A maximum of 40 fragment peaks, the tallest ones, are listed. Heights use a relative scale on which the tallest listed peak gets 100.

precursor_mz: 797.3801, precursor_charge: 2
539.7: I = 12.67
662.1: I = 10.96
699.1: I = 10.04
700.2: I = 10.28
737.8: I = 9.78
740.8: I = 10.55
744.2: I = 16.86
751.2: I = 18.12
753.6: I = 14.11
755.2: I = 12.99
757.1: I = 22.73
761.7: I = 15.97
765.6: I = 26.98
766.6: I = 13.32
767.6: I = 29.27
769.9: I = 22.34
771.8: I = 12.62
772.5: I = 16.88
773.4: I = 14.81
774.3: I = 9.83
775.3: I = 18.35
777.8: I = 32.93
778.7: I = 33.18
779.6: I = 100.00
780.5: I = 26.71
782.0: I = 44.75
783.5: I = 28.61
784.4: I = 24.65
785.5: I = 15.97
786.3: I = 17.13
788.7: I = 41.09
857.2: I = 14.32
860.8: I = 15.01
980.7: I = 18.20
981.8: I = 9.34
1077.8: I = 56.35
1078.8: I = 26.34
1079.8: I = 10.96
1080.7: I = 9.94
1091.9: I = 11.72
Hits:
* WSENPPPTDAPASPK | 60%
Neutral mass: 1592.746 Da
Annotation: 1077.8 y11, 788.7 precursor-18^2, 1078.8 y11 M+1, 980.7 y10, 981.8 y10 M+1

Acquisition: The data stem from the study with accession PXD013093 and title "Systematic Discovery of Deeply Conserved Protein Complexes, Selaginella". Material from Selaginella moellendorffii was analysed. Enzymatic digestion was performed using trypsin. The peptides were measured on Orbitrap Fusion Lumos. Fragment masses are of low resolution, good to about 0.5 m/z.